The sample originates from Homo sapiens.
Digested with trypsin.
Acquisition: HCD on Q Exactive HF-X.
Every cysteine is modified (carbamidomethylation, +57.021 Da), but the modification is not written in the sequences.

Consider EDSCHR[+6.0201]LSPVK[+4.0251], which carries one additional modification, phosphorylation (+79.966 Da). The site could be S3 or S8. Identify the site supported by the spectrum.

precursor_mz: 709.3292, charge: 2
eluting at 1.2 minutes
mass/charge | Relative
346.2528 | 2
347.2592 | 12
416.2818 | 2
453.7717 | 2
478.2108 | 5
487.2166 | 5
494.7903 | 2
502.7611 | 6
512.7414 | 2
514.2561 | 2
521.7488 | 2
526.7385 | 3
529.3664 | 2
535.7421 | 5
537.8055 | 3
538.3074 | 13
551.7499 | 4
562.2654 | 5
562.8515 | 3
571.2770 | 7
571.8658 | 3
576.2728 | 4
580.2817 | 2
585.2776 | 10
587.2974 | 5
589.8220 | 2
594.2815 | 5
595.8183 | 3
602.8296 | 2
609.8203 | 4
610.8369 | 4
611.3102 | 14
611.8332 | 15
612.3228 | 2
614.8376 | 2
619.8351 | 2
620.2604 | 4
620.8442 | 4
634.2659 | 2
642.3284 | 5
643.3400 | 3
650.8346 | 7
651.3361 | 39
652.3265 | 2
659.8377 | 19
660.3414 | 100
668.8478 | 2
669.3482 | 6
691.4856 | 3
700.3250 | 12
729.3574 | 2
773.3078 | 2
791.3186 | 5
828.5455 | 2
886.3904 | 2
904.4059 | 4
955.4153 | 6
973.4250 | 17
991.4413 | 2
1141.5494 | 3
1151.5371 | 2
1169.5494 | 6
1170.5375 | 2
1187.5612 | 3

Site: S8. Peptide: EDSCHR[+6.0201]LS[+79.9663]PVK[+4.0251]. Supporting ion data: y4 at 514.2561, b6 at 791.3186 and b7 at 904.4059. Fit: S8, not S3.

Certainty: 99%
Fragment assignments: y3 347.2592, y4-H3PO4 416.2818, b8-H3PO4 2+ 487.2166, y8-H3PO4 2+ 494.7903, y4 514.2561, y5-H3PO4 529.3664, b9-H3PO4 2+ 535.7421, y9-H3PO4 2+ 538.3074, b10-H3PO4 2+ 585.2776, y9 2+ 587.2974, y10-H3PO4 2+ 595.8183, b10 2+ 634.2659, precursor-H3PO4 2+ 660.3414, y6-H3PO4 691.4856, precursor-H2O 2+ 700.3250, b6-H2O 773.3078, b6 791.3186, y7-H3PO4 828.5455, b7-H2O 886.3904, b7 904.4059, b8-H3PO4 973.4250, b10-H3PO4 1169.5494